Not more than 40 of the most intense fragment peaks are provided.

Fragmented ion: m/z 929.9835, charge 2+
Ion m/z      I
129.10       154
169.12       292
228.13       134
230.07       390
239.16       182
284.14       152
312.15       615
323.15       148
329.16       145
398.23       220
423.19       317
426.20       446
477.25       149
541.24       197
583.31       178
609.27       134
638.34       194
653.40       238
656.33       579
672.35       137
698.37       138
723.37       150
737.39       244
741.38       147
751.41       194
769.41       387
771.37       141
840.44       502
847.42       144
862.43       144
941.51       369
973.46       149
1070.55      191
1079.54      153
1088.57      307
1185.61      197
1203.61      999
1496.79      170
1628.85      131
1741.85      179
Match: APTKEELATFDPVDNIV (confidence 99%)
Molecular formula: C83H131N19O29; Precursor mass error: +8.8 ppm; Share of listed intensity explained: 66%; Backbone bonds with an ion: 9 of 16; Source protein: Apolipoprotein M (APOM, O95445); Taxon: Homo sapiens; Measured neutral mass: 1857.952 Da; Order taken from the database: A1-K4, P12-N15
Peaks accounted for: 228.13 is int(NI) | 230.07 is int(DN) | 312.15 is int(DPV) | 398.23 is b4 | 426.20 is int(PVDN) | 638.34 is b6-H2O | 656.33 is b6 | 698.37 is int(PTKEEL) | 751.41 is b7-H2O | 769.41 is b7 | 771.37 is y7 | 840.44 is b8 | 862.43 is b16-H2O++ | 941.51 is b9 | 1070.55 is b10-H2O | 1088.57 is b10 | 1185.61 is b11-H2O | 1203.61 is b11 | 1496.79 is b14-H2O | 1628.85 is b15 | 1741.85 is b16

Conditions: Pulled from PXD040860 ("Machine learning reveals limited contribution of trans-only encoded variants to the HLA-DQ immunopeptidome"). Origin (species): Homo sapiens. Conditions of this sample: run type: fraction series; strain: IHW09063; material: HLA-homozygous B lymphoblastoid cells; medium: RPMI with 15% fetal bovine serum and sodium pyruvate; extract: HLA-DQ-bound peptides (SPVL3 antibody affinity eluate); fraction: RP-HPLC fraction 24. The peptides were measured without protease digestion. For these measurements the instrument was TripleTOF 5600.